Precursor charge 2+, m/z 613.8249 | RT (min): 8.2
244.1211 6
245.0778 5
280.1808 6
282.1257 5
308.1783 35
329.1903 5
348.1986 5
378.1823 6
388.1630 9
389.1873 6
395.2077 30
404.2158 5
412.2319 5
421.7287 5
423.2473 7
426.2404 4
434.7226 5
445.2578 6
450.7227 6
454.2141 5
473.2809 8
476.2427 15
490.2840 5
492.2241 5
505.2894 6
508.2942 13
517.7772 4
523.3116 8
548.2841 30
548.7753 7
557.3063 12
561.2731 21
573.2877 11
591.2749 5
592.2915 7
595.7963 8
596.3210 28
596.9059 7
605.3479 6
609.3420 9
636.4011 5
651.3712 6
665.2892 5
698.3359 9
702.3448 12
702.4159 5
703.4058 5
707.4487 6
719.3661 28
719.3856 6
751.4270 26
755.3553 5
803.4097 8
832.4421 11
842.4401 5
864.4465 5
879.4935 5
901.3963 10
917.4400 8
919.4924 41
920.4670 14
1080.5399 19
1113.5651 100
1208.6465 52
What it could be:
1. LH[+57.0215]SIKDEEAK - 60%
2. [+57.0215]-LHSIKDEEAK - 15%
3. none of these - 25%
These differ only in where the modification sits.
Neutral mass: 1225.635 Da
Annotated peaks, taking the likeliest candidate:
y4	476.2427
y5	591.2749
y6	719.3661
y7	832.4421
y8	919.4924
y9	1113.5651
b2	308.1783
b3	395.2077
b4	508.2942
b6	751.4270
b9	1080.5399
y3-H2O	329.1903
y6-NH3	702.3448
y9-H2O 2+	548.2841
y9-NH3 2+	548.7753
b4-H2O	490.2840
a2	280.1808

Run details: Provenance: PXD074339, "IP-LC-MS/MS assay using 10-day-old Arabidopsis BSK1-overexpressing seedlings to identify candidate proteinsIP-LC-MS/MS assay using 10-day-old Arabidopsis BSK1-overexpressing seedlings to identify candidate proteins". The sample under study is from Arabidopsis thaliana. Sample details: material: seedlings; time: 10 days; extract: anti-GFP immunoprecipitation. Digestion was done with trypsin. Instrument: timsTOF Pro (fragmentation by CID).